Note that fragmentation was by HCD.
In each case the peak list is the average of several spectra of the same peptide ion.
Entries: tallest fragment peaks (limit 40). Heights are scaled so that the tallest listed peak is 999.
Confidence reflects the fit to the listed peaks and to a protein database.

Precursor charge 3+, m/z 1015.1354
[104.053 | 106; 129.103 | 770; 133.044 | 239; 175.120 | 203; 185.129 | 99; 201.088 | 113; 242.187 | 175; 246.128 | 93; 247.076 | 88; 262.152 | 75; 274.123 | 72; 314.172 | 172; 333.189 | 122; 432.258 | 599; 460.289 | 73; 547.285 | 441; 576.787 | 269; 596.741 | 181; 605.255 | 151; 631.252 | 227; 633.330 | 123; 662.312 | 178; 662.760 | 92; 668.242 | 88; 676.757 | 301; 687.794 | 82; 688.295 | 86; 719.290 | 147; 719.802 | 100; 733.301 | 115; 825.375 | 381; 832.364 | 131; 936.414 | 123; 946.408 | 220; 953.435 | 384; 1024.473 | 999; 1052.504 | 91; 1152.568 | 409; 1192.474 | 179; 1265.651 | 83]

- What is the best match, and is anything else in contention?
  - MDNSRDLNMDC[Carbamidomethyl]IIAEIKAQYDDVASR (prob. 0.99)

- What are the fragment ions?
  immonium M (104.053) | immonium C(cam) (133.044) | y1 (175.120) | internal IA (185.129) | internal AE (201.088) | internal IK (242.187) | internal C[Carbamidomethyl]I-CO (246.128) | b2 (247.076) | y2 (262.152) | internal C[Carbamidomethyl]I (274.123) | internal IAE (314.172) | y3 (333.189) | y4 (432.258) | y5 (547.285) | y10^2+ (576.787) | b10^2+ (596.741) | y11^2+ (633.330) | y6 (662.312) | b11-NH3^2+ (668.242) | b11^2+ (676.757) | b12^2+ (733.301) | y7 (825.375) | b7 (832.364) | y8-NH3 (936.414) | b8 (946.408) | y8 (953.435) | y9 (1024.473) | y10 (1152.568) | b10 (1192.474) | y11 (1265.651)

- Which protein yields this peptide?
  Keratin, type II cuticular Hb5 (KRT85, P78386), residues 280 to 305.

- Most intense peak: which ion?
  You are looking at y9 at m/z 1024.473, which corresponds to the last 9 residues (AQYDDVASR), charge 1+.